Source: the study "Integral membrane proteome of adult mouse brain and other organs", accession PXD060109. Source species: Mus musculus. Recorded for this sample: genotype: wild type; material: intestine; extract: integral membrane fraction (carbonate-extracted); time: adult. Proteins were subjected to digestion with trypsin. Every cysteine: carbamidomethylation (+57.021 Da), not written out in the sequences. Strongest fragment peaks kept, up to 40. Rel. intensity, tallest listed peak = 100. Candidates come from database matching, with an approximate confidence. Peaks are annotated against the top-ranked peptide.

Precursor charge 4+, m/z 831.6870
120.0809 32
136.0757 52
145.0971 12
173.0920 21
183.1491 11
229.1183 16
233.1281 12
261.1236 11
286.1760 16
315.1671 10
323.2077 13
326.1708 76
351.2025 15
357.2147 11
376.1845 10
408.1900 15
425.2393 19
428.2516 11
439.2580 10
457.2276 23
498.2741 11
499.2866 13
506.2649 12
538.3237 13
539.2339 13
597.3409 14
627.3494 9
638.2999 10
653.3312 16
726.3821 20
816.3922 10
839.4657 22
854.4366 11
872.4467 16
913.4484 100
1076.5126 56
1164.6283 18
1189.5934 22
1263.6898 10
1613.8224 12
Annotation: {"immonium F": 120.0809, "immonium Y": 136.0757, "a2": 145.0971, "b2": 173.0920, "VE internal": 229.1183, "YP-CO internal": 233.1281, "YP internal": 261.1236, "b3": 286.1760, "PLD internal": 326.1708, "PGPV internal": 351.2025, "b4": 357.2147, "FVE internal": 376.1845, "PYF internal": 408.1900, "PLDV internal": 425.2393, "b5": 428.2516, "VELP internal": 439.2580, "y7++": 457.2276, "PGPVF internal": 498.2741, "b6": 499.2866, "y4": 506.2649, "PLDVL internal": 538.3237, "PYFM internal": 539.2339, "PGPVFV internal": 597.3409, "b7": 627.3494, "PYFMV internal": 638.2999, "y5": 653.3312, "y6": 816.3922, "b10-H2O": 854.4366, "b10": 872.4467, "y7": 913.4484, "y8": 1076.5126, "y9": 1189.5934, "y13": 1613.8224}
Call: TAIAAAQSGTPGPVFVELPLDVLYPYFMVEK
Reliability: high
Not ruled out: none in contention
Chemical formula: C157H239N33O44S | Mass error: -0.3 ppm | Share of listed intensity explained: 87% | Bond coverage: 14 of 30 | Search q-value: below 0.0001 | Protein match: 2-hydroxyacyl-CoA lyase 2 (Ilvbl, Q8BU33) | Protein positions: 191-221 | Taxon: Mus musculus | Measured neutral mass: 3322.719 Da